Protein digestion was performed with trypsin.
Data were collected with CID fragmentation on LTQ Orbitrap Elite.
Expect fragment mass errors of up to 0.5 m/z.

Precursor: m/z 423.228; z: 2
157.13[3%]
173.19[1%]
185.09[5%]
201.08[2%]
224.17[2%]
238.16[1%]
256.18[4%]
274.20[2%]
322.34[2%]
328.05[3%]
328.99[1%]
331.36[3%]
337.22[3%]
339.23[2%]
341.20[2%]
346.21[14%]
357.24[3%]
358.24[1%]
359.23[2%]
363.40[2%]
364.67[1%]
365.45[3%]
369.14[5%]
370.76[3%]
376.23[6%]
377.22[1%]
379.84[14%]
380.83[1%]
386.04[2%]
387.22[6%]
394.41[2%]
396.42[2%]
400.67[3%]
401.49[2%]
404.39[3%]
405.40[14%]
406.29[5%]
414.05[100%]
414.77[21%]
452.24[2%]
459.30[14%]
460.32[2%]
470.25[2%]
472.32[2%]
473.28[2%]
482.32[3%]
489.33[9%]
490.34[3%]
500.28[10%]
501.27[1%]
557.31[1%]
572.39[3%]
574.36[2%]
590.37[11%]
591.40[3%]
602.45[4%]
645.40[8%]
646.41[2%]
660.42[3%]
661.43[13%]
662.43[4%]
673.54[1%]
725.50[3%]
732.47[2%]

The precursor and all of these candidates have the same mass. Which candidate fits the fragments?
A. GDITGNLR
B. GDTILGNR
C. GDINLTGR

B (GDTILGNR).

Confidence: confident, 99%
Annotated peaks: 157.13 [y1-H2O], 256.18 [b3-H2O], 337.22 [y6²⁺], 346.21 [y3], 369.14 [b4-H2O], 387.22 [b4], 414.05 [p-H2O²⁺], 459.30 [y4], 460.32 [y4 13C], 472.32 [a5], 482.32 [b5-H2O], 500.28 [b5], 501.27 [b5 13C], 572.39 [y5]